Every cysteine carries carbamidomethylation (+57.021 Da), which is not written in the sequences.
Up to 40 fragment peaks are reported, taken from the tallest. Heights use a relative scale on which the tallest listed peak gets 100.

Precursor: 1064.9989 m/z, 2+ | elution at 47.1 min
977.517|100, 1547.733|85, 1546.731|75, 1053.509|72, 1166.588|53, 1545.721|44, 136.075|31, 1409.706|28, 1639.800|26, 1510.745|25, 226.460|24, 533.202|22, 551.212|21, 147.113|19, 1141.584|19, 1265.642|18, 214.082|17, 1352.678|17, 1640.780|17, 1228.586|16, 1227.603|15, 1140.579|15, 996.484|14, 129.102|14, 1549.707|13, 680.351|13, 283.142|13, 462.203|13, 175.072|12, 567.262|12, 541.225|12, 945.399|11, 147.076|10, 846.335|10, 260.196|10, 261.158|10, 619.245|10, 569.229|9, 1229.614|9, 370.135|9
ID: MDSGVETGSVIGGQFDSMLAK (90%)
Mods: none; Elemental formula: C89H145N23O33S2; Monoisotopic mass: 2127.9817 Da; Error: +0.7 ppm; Matched intensity: 33%; Backbone bonds with an ion: 9 of 20; Observed mass: 2127.983 Da; Order not fixed by the main ion series: M1-V5, G13-A20
Ions assigned: {"129.102": "y1-H2O", "147.113": "y1", "619.245": "b6", "846.335": "b9-H2O", "945.399": "b10-H2O", "996.484": "y9", "1053.509": "y10", "1166.588": "y11", "1265.642": "y12", "1352.678": "y13", "1409.706": "y14", "1510.745": "y15", "1639.800": "y16"}

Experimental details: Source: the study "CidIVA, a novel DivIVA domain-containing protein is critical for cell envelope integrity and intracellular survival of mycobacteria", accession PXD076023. Experimental condition: organism: Mycobacterium smegmatis; material: cell lysate immunoprecipitate; treatment: anti-FLAG pull-down; time: 12 h growth. Protease for the digest: trypsin. How were the spectra acquired? On orbitrap, using HCD.